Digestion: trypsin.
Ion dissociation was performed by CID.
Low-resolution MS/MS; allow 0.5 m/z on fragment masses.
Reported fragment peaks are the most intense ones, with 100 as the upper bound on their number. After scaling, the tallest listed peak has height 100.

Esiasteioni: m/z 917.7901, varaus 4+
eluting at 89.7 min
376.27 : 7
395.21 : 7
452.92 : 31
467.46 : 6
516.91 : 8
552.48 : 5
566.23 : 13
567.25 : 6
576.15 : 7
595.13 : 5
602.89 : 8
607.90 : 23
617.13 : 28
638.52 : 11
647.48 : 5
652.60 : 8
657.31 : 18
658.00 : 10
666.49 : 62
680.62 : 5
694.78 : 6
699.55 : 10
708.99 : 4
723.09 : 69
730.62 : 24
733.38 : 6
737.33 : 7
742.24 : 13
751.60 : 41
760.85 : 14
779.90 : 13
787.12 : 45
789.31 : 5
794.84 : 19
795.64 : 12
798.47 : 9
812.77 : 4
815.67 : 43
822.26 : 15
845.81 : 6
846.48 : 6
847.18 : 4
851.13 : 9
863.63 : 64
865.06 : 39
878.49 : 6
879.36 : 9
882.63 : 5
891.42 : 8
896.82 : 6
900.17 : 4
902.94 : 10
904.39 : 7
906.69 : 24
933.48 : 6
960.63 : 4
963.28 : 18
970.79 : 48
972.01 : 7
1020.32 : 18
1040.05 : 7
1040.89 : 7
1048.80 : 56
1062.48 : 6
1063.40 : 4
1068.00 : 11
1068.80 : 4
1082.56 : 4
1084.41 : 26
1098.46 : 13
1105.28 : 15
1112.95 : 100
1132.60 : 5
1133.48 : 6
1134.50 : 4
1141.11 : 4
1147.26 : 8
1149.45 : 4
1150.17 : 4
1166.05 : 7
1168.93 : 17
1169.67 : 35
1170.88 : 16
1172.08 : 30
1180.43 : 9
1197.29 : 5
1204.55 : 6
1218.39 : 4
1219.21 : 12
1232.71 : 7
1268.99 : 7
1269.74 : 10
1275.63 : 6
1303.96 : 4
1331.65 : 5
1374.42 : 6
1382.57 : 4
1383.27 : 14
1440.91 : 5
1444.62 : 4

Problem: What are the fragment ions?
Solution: y1+ +K[+229.1629] (376.27) | y7++ (602.89) | y8++ +A (638.52) | y10++ +AL (730.62) | y12++ +HE (863.63) | y14++ +TL (970.79) | y15++ +V (1020.32) | y16++ +G (1048.80) | y16+++ (699.55) | y17++ +A (1084.41) | y18++ +G (1112.95) | y18+++ (742.24) | y19++ +I (1169.67) | y19+++ (779.90) | y20++ +V (1219.21) | y21++ +T (1269.74) | y23++ +QV (1383.27) | b4+ (904.39) | b4++ (452.92) | b5++ +Q (516.91) | b6++ +V (566.23) | b7++ +T (617.13) | b8+ +V (1331.65) | b8++ (666.49) | b10++ +IG (751.60) | b11++ +A (787.12) | b12++ +G (815.67) | b13++ +V (865.06) | b17++ (1105.28) | b18+++ +A (760.85) | b19++ +L (1197.29) | b20+++ +A (822.26) | b26+++ (1098.46) | b15-H2O++ (963.28) | b9++ or y17+++ (723.09) | b14-H2O++ or b23-H2O+++ (906.69)

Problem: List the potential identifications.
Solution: [+229.1629]-SK[+229.1629]DDQVTVIGAGVTLHEALAAAESLK[+229.1629]K[+229.1629]
Certainty: near certain

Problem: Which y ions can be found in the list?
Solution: y1, y7, y8, y10, y12, y14, y15, y16, y17, y18, y19, y20, y21 and y23.

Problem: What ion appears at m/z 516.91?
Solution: It is b5++ at m/z 516.91: the first 5 residues (SKDDQ), charge 2+.

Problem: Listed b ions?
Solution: b4, b5, b6, b7, b8, b10, b11, b12, b13, b17, b18, b19, b20 and b26.